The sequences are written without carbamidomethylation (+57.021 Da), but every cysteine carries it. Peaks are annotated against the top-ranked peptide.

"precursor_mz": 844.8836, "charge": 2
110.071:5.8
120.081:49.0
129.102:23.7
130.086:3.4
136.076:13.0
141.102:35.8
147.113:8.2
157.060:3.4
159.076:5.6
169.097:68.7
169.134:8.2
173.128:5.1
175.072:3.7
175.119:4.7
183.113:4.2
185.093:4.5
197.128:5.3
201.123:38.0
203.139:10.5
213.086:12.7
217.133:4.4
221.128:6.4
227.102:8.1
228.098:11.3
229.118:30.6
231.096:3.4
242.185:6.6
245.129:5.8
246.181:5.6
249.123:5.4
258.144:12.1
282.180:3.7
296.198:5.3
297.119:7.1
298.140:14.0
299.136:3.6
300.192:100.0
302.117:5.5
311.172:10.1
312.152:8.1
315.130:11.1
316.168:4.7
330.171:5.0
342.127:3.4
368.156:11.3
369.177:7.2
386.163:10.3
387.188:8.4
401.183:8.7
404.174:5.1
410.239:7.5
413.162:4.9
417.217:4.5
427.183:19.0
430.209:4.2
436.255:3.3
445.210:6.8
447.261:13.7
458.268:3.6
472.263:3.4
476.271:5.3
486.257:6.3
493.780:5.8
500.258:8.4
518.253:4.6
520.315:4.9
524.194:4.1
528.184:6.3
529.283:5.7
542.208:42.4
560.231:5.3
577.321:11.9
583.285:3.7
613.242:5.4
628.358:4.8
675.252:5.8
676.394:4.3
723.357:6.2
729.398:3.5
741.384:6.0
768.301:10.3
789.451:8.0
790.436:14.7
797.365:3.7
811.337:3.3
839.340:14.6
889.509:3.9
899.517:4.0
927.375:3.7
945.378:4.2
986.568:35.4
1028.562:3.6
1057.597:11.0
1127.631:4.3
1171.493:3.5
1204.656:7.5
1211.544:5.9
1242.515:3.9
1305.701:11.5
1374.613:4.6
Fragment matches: 120.08 immonium F | 157.06 b2-H2O | 175.07 b2 | 203.14 y2 | 228.10 b3-H2O | 282.18 y3-H2O | 298.14 int. PEA | 300.19 y3 | 315.13 b4-H2O | 316.17 int. AFP | 386.16 b5-H2O | 404.17 b5 | 427.18 int. PDVD | 445.21 int. PEAF | 447.26 y4 | 542.21 int. PDVDD | 927.38 b10-H2O | 945.38 b10 | 1242.52 b13
Match: SSASAPDVDDPEAFPAL, probability 90%
Molecular formula: C73H109N17O29; Error: -3.0 ppm; Intensity explained: 31%; Backbone bonds with an ion: 6 of 16; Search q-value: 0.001; Specificity: one end was not made by the enzyme; Order not fixed by the main ion series: A3-A5, P6-D10, P11-A13, A16-L17

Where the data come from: organism=Mus musculus. The proteins underwent trypsin digestion. Acquired on Orbitrap Exploris 480 with HCD.